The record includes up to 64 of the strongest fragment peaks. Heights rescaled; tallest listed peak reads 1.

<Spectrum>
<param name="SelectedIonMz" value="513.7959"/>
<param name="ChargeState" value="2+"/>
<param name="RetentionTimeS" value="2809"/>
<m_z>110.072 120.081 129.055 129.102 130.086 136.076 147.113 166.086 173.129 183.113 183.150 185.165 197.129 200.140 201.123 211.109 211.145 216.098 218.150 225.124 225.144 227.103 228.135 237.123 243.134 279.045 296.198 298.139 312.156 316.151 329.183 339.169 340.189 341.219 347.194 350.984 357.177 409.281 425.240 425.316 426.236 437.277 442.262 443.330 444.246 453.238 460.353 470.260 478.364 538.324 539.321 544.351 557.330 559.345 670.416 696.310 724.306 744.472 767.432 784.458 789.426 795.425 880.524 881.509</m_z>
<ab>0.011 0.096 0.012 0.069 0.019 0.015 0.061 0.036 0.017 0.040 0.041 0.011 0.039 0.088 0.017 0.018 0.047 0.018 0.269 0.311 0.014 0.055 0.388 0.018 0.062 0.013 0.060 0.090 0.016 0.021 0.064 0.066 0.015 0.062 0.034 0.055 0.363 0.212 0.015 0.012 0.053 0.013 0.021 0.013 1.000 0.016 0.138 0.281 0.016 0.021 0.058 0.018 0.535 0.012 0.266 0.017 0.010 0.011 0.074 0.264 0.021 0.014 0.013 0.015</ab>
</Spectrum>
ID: [Acetyl]-SLNLLPEAK
Probability correct: 99%
Chemical formula: C46H79N11O15
Precursor error: +1.5 ppm
Stretches of unproven order: S1-L2
Ions assigned:
129.102  y1-H2O
130.086  y1-NH3
147.113  y1
183.150  LP-CO internal
200.140  y2-H2O
201.123  y2-NH3
211.145  LP internal
218.150  y2
225.124  b2-H2O
227.103  PE internal
228.135  LN internal
243.134  b2
298.139  PEA internal
329.183  a3
339.169  b3-H2O
340.189  LPE internal
341.219  LNL internal
347.194  y3
357.177  b3
426.236  y4-H2O
444.246  y4
453.238  b4-NH3
470.260  b4
539.321  y5-H2O
557.330  y5
670.416  y6
767.432  y7-NH3
784.458  y7

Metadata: The analysed material came from Homo sapiens. The proteins had been digested by trypsin. Fragmentation used: HCD.